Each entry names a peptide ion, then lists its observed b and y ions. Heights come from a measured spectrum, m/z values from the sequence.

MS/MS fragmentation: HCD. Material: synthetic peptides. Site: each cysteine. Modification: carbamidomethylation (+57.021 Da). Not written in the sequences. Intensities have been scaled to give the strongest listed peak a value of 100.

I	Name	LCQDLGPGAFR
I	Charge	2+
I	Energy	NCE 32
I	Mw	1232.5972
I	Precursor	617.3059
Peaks
1) 175.119|9 y1
2) 274.122|41 b2
3) 274.153|3 y5 2+
4) 302.664|2 y6 2+
5) 322.187|10 y2
6) 393.224|4 y3
7) 402.181|4 b3
8) 450.246|4 y4
9) 517.208|15 b4
10) 547.299|44 y5
11) 560.764|9 y10 2+
12) 604.320|100 y6
13) 717.404|53 y7
14) 832.431|54 y8
15) 960.490|78 y9
16) 1120.520|7 y10

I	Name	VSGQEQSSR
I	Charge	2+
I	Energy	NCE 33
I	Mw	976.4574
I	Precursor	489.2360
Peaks
1) 175.119|9 y1
2) 187.108|30 b2
3) 262.151|8 y2
4) 349.183|24 y3
5) 367.675|5 y6 2+
6) 372.188|4 b4
7) 396.186|4 y7 2+
8) 439.702|7 y8 2+
9) 477.242|33 y4
10) 606.284|55 y5
11) 716.321|3 b7
12) 734.343|11 y6
13) 791.364|94 y7
14) 878.396|100 y8

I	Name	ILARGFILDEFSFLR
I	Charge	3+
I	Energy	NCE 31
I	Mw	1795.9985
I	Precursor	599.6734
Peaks
1) 175.119|20 y1
2) 227.175|16 b2
3) 261.655|2 y4 2+
4) 288.203|15 y2
5) 329.705|7 b6 2+
6) 335.190|7 y5 2+
7) 386.247|6 b7 2+
8) 435.271|31 y3
9) 442.789|2 b8 2+
10) 454.314|4 b4
11) 500.303|12 b9 2+
12) 511.335|2 b5
13) 522.303|100 y4
14) 564.824|2 b10 2+
15) 658.404|53 b6
16) 669.372|75 y5
17) 771.488|83 b7
18) 785.922|29 y13 2+
19) 798.414|35 y6
20) 842.464|15 y14 2+
21) 884.572|16 b8
22) 913.441|55 y7
23) 999.599|17 b9
24) 1026.526|13 y8
25) 1128.641|14 b10

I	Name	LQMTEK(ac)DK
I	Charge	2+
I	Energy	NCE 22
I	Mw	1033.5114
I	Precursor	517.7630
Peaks
1) 147.113|1 y1
2) 242.150|69 b2
3) 262.140|2 y2
4) 373.190|7 b3
5) 397.192|1 y6 2+
6) 432.245|3 y3
7) 461.221|13 y7 2+
8) 474.238|1 b4
9) 561.288|5 y4
10) 662.336|21 y5
11) 793.376|100 y6
12) 888.413|1 b7
13) 921.435|4 y7

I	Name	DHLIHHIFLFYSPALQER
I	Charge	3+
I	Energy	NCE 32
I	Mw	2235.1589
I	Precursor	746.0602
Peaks
1) 175.119|9 y1
2) 253.093|46 b2
3) 304.162|2 y2
4) 357.201|35 y6 2+
5) 366.177|25 b3
6) 377.193|55 b6 2+
7) 400.717|7 y7 2+
8) 432.220|8 y3
9) 433.735|48 b7 2+
10) 479.261|11 b4
11) 507.269|82 b8 2+
12) 545.304|13 y4
13) 563.811|62 b9 2+
14) 616.320|36 b5
15) 637.346|22 b10 2+
16) 713.394|100 y6
17) 718.877|4 b11 2+
18) 753.379|33 b6
19) 800.426|76 y7
20) 810.920|2 b13 2+
21) 866.463|16 b7
22) 879.460|2 y14 2+
23) 963.489|65 y8
24) 992.544|4 y16 2+
25) 1013.532|13 b8
26) 1110.558|41 y9
27) 1126.616|14 b9
28) 1223.642|19 y10
29) 1273.684|6 b10
30) 1370.710|20 y11
31) 1483.794|1 y12

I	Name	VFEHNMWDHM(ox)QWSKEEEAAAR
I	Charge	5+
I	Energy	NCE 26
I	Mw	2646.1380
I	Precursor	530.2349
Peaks
1) 175.119|18 y1
2) 246.156|27 y2
3) 247.144|45 b2
4) 317.193|73 y3
5) 388.230|73 y4
6) 452.230|18 y8 2+
7) 495.746|27 y9 2+
8) 517.273|64 y5
9) 568.586|18 y14 3+
10) 588.786|27 y10 2+
11) 627.289|18 b5
12) 630.613|100 y15 3+
13) 646.315|64 y6
14) 652.815|27 y11 2+
15) 674.293|36 y16 3+
16) 712.307|82 y17 3+
17) 726.333|36 y12 2+
18) 757.993|55 y18 3+
19) 758.329|82 b6
20) 775.358|36 y7

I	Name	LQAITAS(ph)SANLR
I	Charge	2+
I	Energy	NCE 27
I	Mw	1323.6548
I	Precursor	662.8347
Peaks
1) 175.119|8 y1
2) 242.150|100 b2
3) 288.203|5 y2
4) 313.187|96 b3
5) 402.246|8 y3
6) 426.271|14 b4
7) 450.203|3 y8 2+
8) 473.283|6 y4
9) 506.745|2 y9 2+
10) 527.319|5 b5
11) 560.315|15 y5
12) 598.356|8 b6
13) 606.293|10 y11 2+
14) 727.313|20 y6
15) 798.351|13 y7
16) 899.398|70 y8
17) 1012.482|35 y9
18) 1083.519|80 y10